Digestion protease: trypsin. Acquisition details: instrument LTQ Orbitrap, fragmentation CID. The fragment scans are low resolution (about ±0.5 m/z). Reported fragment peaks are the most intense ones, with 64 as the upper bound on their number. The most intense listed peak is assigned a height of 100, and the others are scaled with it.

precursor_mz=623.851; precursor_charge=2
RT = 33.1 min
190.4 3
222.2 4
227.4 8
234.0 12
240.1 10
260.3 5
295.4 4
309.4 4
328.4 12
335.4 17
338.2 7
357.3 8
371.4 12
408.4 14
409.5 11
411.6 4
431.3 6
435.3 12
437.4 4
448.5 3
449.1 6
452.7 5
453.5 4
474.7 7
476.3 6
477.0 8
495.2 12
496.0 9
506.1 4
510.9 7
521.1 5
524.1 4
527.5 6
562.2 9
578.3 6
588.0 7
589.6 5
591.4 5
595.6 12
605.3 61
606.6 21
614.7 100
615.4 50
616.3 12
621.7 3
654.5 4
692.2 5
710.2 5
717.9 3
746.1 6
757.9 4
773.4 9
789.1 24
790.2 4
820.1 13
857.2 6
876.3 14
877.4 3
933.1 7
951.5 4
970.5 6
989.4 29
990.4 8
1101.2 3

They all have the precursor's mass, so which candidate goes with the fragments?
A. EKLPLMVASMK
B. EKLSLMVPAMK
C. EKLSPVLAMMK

Answer: C (EKLSPVLAMMK).

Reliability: 98%
Peak labels: 692.2 (y6); 789.1 (y7); 876.3 (y8); 989.4 (y9); 495.2 (y9(2+)); 371.4 (b3); 654.5 (b6); 240.1 (b2-H2O); 951.5 (b9-H2O); 614.7 (parent-H2O(2+)); 790.2 (y7 isotope); 877.4 (y8 isotope); 990.4 (y9 isotope)